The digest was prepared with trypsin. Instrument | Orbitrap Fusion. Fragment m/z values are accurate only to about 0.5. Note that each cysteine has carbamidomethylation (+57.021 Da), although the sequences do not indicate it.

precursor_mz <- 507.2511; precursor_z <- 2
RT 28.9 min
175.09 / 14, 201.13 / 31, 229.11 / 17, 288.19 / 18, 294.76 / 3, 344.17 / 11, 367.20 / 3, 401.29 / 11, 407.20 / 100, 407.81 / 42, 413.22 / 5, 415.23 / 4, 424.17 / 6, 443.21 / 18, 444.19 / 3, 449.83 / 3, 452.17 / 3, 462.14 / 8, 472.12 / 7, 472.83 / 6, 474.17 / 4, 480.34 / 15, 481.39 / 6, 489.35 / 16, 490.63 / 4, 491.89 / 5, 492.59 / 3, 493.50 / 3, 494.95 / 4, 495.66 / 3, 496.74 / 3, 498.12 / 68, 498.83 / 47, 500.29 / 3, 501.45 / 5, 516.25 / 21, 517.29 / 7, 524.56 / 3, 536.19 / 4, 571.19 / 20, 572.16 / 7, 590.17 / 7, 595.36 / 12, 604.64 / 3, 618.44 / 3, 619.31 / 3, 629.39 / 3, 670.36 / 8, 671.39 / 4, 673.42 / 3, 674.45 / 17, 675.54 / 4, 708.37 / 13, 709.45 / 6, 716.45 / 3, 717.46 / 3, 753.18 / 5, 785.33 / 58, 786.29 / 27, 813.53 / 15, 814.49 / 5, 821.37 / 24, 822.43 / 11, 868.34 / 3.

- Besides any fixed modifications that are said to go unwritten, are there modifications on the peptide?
  No reportable modification.

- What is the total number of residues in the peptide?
  Residue count: 8.

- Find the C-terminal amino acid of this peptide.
  K (lysine).

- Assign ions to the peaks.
  407.20  y_3-NH3
498.12  precursor-H2O++
785.33  y_6
201.13  a_2
786.29  y_6 isotope
571.19  y_4
443.21  b_4
229.11  b_2
344.17  b_3
670.36  y_5
572.16  y_4 isotope
424.17  y_3
415.23  a_4
671.39  y_5 isotope
444.19  b_4 isotope

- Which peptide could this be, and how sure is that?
  DIDVFYNK
Posterior probability: 99%

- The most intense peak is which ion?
  m/z 407.20 is assigned as y_3-NH3, that is, the last 3 residues (YNK), charge 1+ after loss of ammonia.